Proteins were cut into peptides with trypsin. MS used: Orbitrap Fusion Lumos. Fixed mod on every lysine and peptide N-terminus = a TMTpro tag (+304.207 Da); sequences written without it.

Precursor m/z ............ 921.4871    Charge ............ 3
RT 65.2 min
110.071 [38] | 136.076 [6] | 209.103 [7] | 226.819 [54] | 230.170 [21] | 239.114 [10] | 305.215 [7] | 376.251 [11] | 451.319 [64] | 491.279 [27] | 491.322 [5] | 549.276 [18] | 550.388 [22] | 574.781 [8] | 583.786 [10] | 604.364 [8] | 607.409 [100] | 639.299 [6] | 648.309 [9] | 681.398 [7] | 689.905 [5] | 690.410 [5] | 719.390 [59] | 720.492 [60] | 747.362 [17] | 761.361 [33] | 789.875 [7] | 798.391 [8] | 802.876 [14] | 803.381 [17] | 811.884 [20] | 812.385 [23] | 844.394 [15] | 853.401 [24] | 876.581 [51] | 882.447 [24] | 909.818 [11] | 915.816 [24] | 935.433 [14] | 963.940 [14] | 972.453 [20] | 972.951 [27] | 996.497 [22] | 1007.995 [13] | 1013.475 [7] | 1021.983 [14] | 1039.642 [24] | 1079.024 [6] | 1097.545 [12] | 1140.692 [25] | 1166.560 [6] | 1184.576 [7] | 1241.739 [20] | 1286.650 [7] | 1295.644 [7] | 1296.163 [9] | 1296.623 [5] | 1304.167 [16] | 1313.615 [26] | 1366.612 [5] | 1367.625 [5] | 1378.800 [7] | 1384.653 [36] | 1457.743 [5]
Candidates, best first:
  ADIDYNTSEAHTTYGVIGVK (0.99)
Elemental formula: C110[13C]14H194N26[15N]4O40 | Calculated monoisotopic mass: 2761.4420 Da | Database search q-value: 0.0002 | Observed mass: 2761.439 Da
Peaks accounted for: 110.071 is Imm-H, 136.076 is Imm-Y, 209.103 is internal-AH, 239.114 is internal-HT, 305.215 is cleaved tag, 376.251 is b1, 451.319 is y1, 491.279 is b2, 550.388 is y2, 604.364 is b3, 607.409 is y3, 681.398 is y10-NH3^2, 689.905 is y10^2, 690.410 is y10^2+i, 719.390 is b4, 720.492 is y4, 761.361 is b11^2, 802.876 is b12-H2O^2, 803.381 is b12-H2O^2+i, 811.884 is b12^2, 812.385 is b12^2+i, 853.401 is b13-H2O^2, 876.581 is y6, 882.447 is b5, 915.816 is p-NH3^3, 935.433 is b14-NH3^2, 963.940 is b15-NH3^2, 972.453 is b15^2, 972.951 is b15^2+i, 996.497 is b6, 1013.475 is b16-NH3^2, 1021.983 is b16^2, 1039.642 is y7, 1097.545 is b7, 1140.692 is y8, 1166.560 is b8-H2O, 1184.576 is b8, 1241.739 is y9, 1313.615 is b9, 1367.625 is b10-NH3, 1378.800 is y10, 1384.653 is b10